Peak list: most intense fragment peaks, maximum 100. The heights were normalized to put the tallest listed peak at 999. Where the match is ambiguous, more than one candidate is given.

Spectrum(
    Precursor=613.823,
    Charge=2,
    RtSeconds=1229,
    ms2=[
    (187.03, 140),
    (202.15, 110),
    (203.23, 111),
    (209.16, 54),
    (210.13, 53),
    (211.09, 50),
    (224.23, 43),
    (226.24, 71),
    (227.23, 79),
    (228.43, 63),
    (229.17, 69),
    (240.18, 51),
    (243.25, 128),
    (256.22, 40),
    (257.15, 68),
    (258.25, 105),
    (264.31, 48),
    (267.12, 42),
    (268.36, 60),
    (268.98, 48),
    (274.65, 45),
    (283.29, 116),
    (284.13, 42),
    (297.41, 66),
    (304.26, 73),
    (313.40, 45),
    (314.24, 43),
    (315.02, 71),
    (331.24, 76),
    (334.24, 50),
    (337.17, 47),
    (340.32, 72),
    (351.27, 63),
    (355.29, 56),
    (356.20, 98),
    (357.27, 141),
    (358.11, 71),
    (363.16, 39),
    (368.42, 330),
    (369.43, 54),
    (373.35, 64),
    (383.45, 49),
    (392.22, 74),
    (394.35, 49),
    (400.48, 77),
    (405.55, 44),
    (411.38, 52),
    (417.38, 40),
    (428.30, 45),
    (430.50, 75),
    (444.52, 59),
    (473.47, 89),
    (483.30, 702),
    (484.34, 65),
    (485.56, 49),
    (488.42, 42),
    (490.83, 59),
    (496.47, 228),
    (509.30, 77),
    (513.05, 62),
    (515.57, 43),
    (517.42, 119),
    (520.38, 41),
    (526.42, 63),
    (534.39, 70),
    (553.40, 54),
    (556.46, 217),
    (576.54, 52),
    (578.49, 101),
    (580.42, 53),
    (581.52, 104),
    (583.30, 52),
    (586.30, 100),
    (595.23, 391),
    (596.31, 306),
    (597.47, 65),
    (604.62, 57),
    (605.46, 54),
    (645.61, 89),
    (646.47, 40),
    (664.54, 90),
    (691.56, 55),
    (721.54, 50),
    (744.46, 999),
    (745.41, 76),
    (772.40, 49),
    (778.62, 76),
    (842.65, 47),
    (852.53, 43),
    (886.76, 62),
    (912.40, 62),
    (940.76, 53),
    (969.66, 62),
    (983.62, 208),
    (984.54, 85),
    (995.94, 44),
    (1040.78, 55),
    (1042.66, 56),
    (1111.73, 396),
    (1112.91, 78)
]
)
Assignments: y2 at 187.03, y3 at 258.25, y5 at 483.30, b7 at 645.61, b8 at 744.46, b10 at 969.66, b12 at 1111.73, y3-H2O at 240.18, y4-H2O at 368.42, b6-H2O or b12 2+ at 556.46, y4-H2O iso1 at 369.43, y5 iso1 at 484.34, b7 iso1 at 646.47, b8 iso1 at 745.41, b12 iso1 at 1112.91
Best match: KVN[Deamidated]SGSAVPQAAP (fairly confident, 85%)
Modifications: deamidation on N3
Intensity explained: 35%
Bond coverage: 5 of 12
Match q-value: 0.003
From protein: Testis-expressed protein 29 (Tex29, Q9DA77)
Location: 174-186
Organism: Mus musculus
Order taken from the database: K1-A7, P9-Q10

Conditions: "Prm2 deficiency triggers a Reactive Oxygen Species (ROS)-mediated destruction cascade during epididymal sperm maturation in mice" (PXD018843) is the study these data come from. The sample derives from Mus musculus. Digestion was done with trypsin. Run on LTQ Orbitrap Elite, fragmented with CID. MS2 resolution: low (0.5 m/z tolerance).